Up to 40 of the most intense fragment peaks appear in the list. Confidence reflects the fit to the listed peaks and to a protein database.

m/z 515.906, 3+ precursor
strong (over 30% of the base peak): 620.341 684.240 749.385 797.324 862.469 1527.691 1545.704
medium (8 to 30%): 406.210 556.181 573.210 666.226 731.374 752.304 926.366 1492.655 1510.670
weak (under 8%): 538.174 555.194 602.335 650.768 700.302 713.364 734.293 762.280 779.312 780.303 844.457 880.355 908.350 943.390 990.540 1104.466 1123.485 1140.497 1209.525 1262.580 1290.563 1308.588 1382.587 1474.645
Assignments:
406.210  y(3) +C(+57.02)VK
620.341  y(4) +K(+86.04)
749.385  y(5) +E
862.469  y(6) +L
556.181  b(4)
684.240  b(5) +Q
797.324  b(6) +L
926.366  b(7) +E
1140.497  b(8) +K(+86.04)
650.768  b(9)^2 +C(+57.02)
700.302  b(10)^2 +V
602.335  y(4)-H2O
731.374  y(5)-H2O
844.457  y(6)-H2O
1262.580  y(9)-NH3
538.174  b(4)-H2O
666.226  b(5)-H2O
779.312  b(6)-H2O
780.303  b(6)-NH3
908.350  b(7)-H2O
1545.704  p
555.194  internal-HC(+57.02)EQ
Match: EHC(+57.02)EQLEK(+86.04)C(+57.02)VK
Confidence: 0.90
Next best: -
Modifications: carbamidomethylation on C3, hydroxyisobutyrylation on K8 and carbamidomethylation on C9 | Chemical formula: C63H104N18O23S2 | Monoisotopic mass: 1544.6963 Da | Bond coverage: 7 of 10 | Measured neutral mass: 1544.696 Da

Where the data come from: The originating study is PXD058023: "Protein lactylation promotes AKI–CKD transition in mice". Organism of origin: Mus musculus. The sample was digested using trypsin. What were the spectra measured on? timsTOF Pro. Multiply charged fragments may be listed at their singly charged m/z, since the data were charge-deconvoluted.